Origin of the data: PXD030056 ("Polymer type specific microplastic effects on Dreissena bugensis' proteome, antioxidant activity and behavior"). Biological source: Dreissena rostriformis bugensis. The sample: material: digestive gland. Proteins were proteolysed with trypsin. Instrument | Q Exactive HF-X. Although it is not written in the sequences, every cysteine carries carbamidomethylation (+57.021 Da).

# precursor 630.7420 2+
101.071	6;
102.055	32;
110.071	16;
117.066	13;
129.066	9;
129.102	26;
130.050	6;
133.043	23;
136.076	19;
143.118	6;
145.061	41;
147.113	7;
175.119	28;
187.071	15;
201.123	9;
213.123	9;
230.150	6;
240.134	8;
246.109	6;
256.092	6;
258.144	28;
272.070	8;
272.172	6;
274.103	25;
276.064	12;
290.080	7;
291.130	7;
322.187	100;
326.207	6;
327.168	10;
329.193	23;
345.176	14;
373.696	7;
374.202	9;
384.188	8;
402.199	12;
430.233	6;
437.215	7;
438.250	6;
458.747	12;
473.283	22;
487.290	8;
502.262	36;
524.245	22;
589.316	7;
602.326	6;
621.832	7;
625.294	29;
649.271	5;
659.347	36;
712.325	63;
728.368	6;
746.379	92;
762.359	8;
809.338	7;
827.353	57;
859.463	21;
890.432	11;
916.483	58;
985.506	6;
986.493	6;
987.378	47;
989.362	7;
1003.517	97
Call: SGQ[+0.9840]CDSTSDFR (98%)
Modifications: deamidation on Q3; Theoretical neutral mass: 1259.4724 Da; Precursor error: -2.4 ppm; Bond coverage: 9 of 10; Residues whose order the peaks leave open: S1-G2
Annotated peaks:
ion	m/z
a2	117.066
imm C(cam)	133.043
b2	145.061
y1	175.119
a3	246.109
b3-H2O	256.092
b3	274.103
y2	322.187
y3	437.215
y4	524.245
y5	625.294
y6	712.325
y7-H2O	809.338
y7	827.353
y8	987.378